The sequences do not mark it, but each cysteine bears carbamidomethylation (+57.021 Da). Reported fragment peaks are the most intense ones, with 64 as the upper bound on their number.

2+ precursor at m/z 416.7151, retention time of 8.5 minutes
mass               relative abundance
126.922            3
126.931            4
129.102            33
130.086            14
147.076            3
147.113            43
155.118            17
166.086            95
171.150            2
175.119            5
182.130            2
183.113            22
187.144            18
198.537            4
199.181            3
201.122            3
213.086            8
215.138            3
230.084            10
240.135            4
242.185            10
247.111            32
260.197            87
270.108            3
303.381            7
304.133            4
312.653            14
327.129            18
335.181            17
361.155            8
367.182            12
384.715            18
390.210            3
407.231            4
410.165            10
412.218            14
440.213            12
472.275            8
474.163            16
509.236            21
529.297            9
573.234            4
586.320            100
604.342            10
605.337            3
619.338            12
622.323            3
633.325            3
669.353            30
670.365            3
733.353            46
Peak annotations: 147.113 y_1 | 260.197 y_2 | 472.275 y_4 | 529.297 y_5 | 586.320 y_6 | 733.353 y_7 | 367.182 y_7^2 | 247.111 b_2 | 304.133 b_3 | 361.155 b_4 | 573.234 b_6 | 129.102 y_1-H2O | 130.086 y_1-NH3 | 242.185 y_2-H2O | 669.353 y_7-CH4SO | 335.181 y_7-CH4SO^2 | 183.113 b_2-CH4SO | 240.135 b_3-CH4SO | 509.236 b_6-CH4SO | 622.323 b_7-CH4SO | 384.715 prec-CH4SO^2 | 213.086 int PD | 270.108 int GPD | 327.129 int GGPD
Assignment: VM[Oxidation]GGPDIK
Posterior probability: 0.99
Chemical formula: C35H61N9O12S
Bonds covered: 6 of 7
Measured neutral mass: 831.416 Da
Order not fixed by the main ion series: P5-D6

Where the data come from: Proteins were subjected to digestion with trypsin. Ion dissociation was performed by HCD.